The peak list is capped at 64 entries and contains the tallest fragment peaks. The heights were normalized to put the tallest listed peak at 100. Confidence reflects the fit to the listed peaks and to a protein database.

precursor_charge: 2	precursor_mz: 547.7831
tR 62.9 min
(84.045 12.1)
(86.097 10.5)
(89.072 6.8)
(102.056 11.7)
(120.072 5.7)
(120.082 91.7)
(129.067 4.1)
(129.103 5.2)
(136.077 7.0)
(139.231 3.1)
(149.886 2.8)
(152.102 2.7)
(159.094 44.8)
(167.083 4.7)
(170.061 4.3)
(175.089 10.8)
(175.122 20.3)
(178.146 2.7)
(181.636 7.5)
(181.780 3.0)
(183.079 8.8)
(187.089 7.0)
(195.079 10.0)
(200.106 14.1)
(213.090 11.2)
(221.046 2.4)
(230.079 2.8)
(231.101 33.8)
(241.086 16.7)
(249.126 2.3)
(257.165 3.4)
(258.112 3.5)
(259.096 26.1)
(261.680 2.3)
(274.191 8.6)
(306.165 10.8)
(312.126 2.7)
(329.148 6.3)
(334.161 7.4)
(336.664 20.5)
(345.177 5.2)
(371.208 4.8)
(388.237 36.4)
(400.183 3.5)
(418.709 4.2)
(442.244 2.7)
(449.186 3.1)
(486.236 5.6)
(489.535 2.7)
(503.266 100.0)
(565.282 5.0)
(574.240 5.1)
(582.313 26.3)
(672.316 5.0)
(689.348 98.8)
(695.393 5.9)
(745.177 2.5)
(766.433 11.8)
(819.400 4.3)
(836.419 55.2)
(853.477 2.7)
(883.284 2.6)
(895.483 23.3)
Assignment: AQEAIPYFR (0.98)
Calculated monoisotopic mass: 1093.5556 Da; Share of listed intensity explained: 41%; Precursor neutral mass: 1093.552 Da; Termini: one end was not made by the enzyme; Residues the ladder does not order: A1-Q2, P6-F8
Fragment ions: 503.266 y8-H2O++; 120.082 imm. F; 582.313 y4; 895.483 y7; 175.122 y1; 200.106 b2; 84.045 imm. E-H2O; 766.433 y6; 102.056 imm. E; 86.097 imm. L/I; 183.079 b2-NH3; 136.077 imm. Y; 329.148 b3; 695.393 y5; 565.282 y4-NH3; 400.183 b4; 312.126 b3-NH3

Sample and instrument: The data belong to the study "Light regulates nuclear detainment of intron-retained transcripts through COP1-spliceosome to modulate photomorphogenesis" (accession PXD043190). Species sampled: Arabidopsis thaliana. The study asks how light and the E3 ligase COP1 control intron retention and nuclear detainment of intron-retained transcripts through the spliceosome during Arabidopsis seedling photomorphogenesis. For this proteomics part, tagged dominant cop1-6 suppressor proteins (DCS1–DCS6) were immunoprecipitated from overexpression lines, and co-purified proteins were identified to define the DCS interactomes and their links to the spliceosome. Sample conditions: genotype: DCS2 overexpression (YFP tag); treatment: immunoprecipitation bait DCS2 (YFP tag). The proteins underwent trypsin digestion. Run on Orbitrap Fusion, fragmented with HCD.